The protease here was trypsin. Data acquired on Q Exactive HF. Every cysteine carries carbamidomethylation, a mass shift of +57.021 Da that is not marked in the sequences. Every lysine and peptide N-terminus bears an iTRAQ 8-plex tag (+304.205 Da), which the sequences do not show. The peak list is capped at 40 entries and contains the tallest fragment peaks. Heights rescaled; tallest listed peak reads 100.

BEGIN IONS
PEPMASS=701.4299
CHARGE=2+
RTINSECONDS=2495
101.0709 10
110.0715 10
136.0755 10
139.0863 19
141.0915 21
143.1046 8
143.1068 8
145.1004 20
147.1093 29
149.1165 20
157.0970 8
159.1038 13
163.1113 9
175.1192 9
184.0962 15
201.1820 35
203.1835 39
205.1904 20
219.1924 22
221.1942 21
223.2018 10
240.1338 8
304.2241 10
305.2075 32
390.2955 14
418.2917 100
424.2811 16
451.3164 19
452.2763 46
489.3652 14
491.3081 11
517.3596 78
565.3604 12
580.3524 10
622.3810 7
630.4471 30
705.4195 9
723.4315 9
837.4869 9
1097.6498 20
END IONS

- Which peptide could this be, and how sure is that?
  {"FLGTVEK": "firm"}

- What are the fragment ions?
  m/z 305.2075: whole tag
m/z 424.2811: a(1)
m/z 451.3164: y(1)
m/z 452.2763: b(1)
m/z 565.3604: b(2)
m/z 580.3524: y(2)
m/z 622.3810: b(3)
m/z 705.4195: b(4)-H2O
m/z 723.4315: b(4)
m/z 837.4869: y(5)

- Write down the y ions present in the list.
  y1, y2 and y5.